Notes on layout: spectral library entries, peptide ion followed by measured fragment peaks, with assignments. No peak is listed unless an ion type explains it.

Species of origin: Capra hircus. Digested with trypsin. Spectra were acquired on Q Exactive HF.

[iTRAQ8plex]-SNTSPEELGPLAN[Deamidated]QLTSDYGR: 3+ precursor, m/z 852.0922
136.076  999 "imm Y"
175.119  265 "y1"
395.204  916 "y3"
506.283  222 "b2"
607.336  260 "b3"
666.367  187 "a4"
694.364  756 "b4"
698.309  341 "y6"
811.392  417 "y7"
920.459  427 "b6"
939.454  748 "y8"
1021.507  219 "a7"
1049.499  608 "b7"
1054.482  693 "y9"
1125.511  572 "y10"
1219.601  442 "b9"
1335.662  261 "y12"
Match probability: 98%

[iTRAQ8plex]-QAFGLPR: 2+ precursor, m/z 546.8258
101.071  52 "imm Q"
112.087  136 "imm R-17"
158.092  137 "y1-17"
175.119  302 "y1"
255.145  999 "y2-17"
272.172  385 "y2"
276.134  131 "int AFG"
305.210  77 "whole tag"
368.230  54 "y3-17"
385.255  52 "y3"
405.273  87 "a1"
433.268  492 "b1"
442.277  267 "y4"
476.312  58 "a2"
504.306  265 "b2"
538.312  54 "parent-17^2"
589.345  385 "y5"
623.378  66 "a3"
651.374  135 "b3"
660.383  461 "y6"
708.396  428 "b4"
793.483  97 "a5"
821.478  85 "b5"
Match probability: 99%

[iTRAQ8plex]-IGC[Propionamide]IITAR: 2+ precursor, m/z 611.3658
112.087  158 "imm R-17"
158.092  251 "y1-17"
175.119  999 "y1"
229.130  130 "y2-17"
330.175  142 "y3-17"
347.203  144 "y3"
418.293  300 "b1"
460.291  170 "y4"
475.314  123 "b2"
573.374  118 "y5"
649.358  299 "b3"
747.419  177 "y6"
762.445  175 "b4"
804.440  825 "y7"
Match probability: 90%